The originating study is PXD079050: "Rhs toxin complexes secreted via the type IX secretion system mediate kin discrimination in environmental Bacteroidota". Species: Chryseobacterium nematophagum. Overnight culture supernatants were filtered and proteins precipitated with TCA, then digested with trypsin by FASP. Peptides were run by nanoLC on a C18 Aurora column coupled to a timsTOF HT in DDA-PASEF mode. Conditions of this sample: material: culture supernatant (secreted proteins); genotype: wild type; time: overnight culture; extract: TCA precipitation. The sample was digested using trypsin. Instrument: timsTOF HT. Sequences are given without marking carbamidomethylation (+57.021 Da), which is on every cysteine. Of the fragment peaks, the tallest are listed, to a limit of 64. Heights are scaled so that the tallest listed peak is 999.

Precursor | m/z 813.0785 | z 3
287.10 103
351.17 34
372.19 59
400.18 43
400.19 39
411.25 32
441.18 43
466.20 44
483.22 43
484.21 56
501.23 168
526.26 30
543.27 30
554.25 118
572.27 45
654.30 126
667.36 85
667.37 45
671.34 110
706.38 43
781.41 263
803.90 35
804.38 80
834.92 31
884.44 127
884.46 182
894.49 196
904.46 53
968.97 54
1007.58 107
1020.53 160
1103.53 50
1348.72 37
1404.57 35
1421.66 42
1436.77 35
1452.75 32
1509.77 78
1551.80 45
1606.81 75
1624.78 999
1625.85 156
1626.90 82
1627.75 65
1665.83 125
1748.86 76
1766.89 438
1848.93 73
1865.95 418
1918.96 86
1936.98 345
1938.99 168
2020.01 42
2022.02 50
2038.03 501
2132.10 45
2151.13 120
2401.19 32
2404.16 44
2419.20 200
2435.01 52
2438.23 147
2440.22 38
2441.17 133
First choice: DGNLTAVTNDSDLNIINGQAVHR
Conf.: firm
Modified residues: none | Molecular formula: C100H165N33O38 | Theoretical neutral mass: 2436.1993 Da | Intensity explained: 52% | Backbone bonds with an ion: 13 of 22 | Precursor neutral mass: 2436.214 Da | Residues the ladder does not order: D1-N3, S11-N14, G18-A20, V21-R23
Labelled peaks: 287.10: b3 | 372.19: a4 | 400.18: b4 | 411.25: y3 | 483.22: b5-H2O | 484.21: b5-NH3 | 501.23: b5 | 554.25: b6-H2O | 572.27: b6 | 654.30: b7-NH3 | 667.36: y6 | 671.34: b7 | 781.41: y7 | 894.49: y8 | 1007.58: y9 | 1436.77: y13 | 1551.80: y14 | 1665.83: y15 | 1748.86: y16-H2O | 1766.89: y16 | 1848.93: y17-NH3 | 1865.95: y17 | 1918.96: y18-H2O | 1936.98: y18 | 2020.01: y19-H2O | 2038.03: y19 | 2151.13: y20